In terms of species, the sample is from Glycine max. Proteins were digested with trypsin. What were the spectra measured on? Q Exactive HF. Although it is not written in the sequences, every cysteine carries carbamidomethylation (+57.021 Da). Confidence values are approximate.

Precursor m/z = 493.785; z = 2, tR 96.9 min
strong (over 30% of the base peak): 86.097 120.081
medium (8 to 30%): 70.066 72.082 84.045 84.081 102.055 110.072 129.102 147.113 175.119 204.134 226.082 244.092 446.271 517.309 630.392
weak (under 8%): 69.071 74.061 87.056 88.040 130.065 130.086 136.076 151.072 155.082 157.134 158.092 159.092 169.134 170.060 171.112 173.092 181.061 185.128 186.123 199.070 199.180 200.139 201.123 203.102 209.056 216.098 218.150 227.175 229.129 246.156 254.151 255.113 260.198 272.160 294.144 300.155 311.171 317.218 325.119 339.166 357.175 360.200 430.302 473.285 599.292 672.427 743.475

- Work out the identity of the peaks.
  - y1 +R, 175.119
- y2 +A, 246.156
- y4 +SL, 446.271
- y5 +A, 517.309
- y6 +L, 630.392
- y7 +I, 743.475
- b2 +EN, 244.092
- b3 +I, 357.175
- y1-NH3, 158.092
- y2-NH3, 229.129
- b2-H2O, 226.082
- b3-H2O, 339.166
- a1, 102.055
- a2, 216.098
- int LA-CO, 157.134
- int LA, 185.128
- int IL-CO, 199.180
- int SL, 201.123
- int IL, 227.175
- int LAS-H2O, 254.151
- int LAS, 272.160
- immonium E-H2O, 84.045
- immonium L/I, 86.097
- immonium N, 87.056

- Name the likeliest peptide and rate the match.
  ENILASLAR
Probability: 0.99

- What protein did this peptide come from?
  alanine transaminase (ALAAT1, I1KHJ4), residues 424 to 432.